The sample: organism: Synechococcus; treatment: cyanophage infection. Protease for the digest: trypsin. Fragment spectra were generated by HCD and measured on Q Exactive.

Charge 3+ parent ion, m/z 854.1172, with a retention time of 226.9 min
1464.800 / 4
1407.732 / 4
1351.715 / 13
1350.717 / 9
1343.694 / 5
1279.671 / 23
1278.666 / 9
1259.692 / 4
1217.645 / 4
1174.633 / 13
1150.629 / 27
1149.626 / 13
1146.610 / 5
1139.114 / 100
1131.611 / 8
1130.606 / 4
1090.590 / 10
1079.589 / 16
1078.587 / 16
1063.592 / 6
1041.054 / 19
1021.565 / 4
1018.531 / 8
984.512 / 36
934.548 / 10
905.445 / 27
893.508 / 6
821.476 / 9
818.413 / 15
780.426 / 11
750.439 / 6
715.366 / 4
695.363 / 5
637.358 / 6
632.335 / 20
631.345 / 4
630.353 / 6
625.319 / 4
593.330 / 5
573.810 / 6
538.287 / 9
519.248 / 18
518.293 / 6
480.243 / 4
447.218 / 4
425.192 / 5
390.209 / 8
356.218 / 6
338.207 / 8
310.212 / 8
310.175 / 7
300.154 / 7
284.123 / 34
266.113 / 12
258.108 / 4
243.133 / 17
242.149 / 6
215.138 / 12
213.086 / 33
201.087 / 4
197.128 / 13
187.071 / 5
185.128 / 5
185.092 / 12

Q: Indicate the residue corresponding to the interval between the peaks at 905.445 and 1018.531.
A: Delta = 113.086; match: leucine or isoleucine (L/I) (residue mass 113.084).

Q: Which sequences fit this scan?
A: DPAPVLPLREEPDLLSWLEASGR - 0.99

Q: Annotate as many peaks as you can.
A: 185.092 (a2) | 197.128 (int(PV)) | 201.087 (int(EA)) | 213.086 (b2) | 266.113 (b3-H2O) | 284.123 (b3) | 310.212 (int(PVL)) | 390.209 (y4) | 480.243 (b5) | 519.248 (y5) | 593.330 (b6) | 632.335 (y6) | 715.366 (b13²⁺) | 818.413 (y7) | 905.445 (y8) | 984.512 (y17²⁺) | 1018.531 (y9) | 1041.054 (y18²⁺) | 1090.590 (y19²⁺) | 1130.606 (y20-NH3²⁺) | 1131.611 (y10) | 1139.114 (y20²⁺) | 1174.633 (y21²⁺) | 1217.645 (b11) | 1343.694 (y12)
Further peaks fit a co-eluting peptide: ELLAESELALVLDYK (2+, m/z 853.46): 243.133 (b2) | 310.175 (y2) | 356.218 (b3) | 538.287 (y4) | 637.358 (y5) | 750.439 (y6) | 821.476 (y7) | 1150.629 (y10) | 1279.671 (y11) | 1350.717 (y12)